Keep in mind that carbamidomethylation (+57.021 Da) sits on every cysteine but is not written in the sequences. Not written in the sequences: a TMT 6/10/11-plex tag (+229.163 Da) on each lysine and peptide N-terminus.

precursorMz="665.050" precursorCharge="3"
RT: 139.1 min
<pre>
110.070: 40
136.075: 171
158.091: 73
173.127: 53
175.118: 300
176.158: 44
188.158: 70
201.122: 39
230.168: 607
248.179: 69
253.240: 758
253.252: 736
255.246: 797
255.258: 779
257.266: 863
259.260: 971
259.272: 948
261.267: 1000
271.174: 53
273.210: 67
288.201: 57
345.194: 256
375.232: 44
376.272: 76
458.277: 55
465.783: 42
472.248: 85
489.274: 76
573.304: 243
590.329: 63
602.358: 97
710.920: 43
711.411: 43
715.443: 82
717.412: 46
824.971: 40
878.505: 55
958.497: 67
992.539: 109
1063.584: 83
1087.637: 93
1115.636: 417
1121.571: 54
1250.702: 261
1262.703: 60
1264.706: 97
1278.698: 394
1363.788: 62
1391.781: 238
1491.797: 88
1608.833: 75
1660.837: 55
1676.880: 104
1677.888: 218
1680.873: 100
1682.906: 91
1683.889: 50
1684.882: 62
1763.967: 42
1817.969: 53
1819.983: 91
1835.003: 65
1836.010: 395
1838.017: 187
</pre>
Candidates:
  DLDKANYLINSLR 0.99
Modified residues: only the fixed ones | Molecular formula: C83[13C]8H151N21[15N]2O26 | Monoisotopic mass: 1992.1410 Da | Explained intensity: 30% | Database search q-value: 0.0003 | Protein match: aldehyde dehydrogenase (NAD(+)) (MGAL_10B044664, A0A8B6CHV9) | Location: 293-305 | Organism: Mytilus galloprovincialis
Peaks accounted for: [(136.075, "Y immonium"), (158.091, "y1-NH3"), (175.118, "y1"), (230.168, "tag ion"), (271.174, "y2-NH3"), (288.201, "y2"), (345.194, "b1"), (375.232, "y3"), (458.277, "b2"), (465.783, "b4++"), (472.248, "y4-NH3"), (489.274, "y4"), (573.304, "b3"), (602.358, "y5"), (710.920, "y10++"), (715.443, "y6"), (824.971, "y12++"), (878.505, "y7"), (992.539, "y8"), (1063.584, "y9"), (1087.637, "a6"), (1115.636, "b6"), (1250.702, "a7"), (1278.698, "b7"), (1363.788, "a8"), (1391.781, "b8")]

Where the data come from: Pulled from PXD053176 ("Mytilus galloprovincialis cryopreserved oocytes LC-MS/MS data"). The sample originates from Mytilus galloprovincialis. Conditions of this sample: material: oocytes; multiplexed conditions: seawater control, DMSO 1.5 M, ethylene glycol 1.5 M, each cryoprotectant with flash freezing or monitored slow freezing; fraction: 7. The enzyme used for digestion was trypsin. Instrument: LTQ Orbitrap Elite.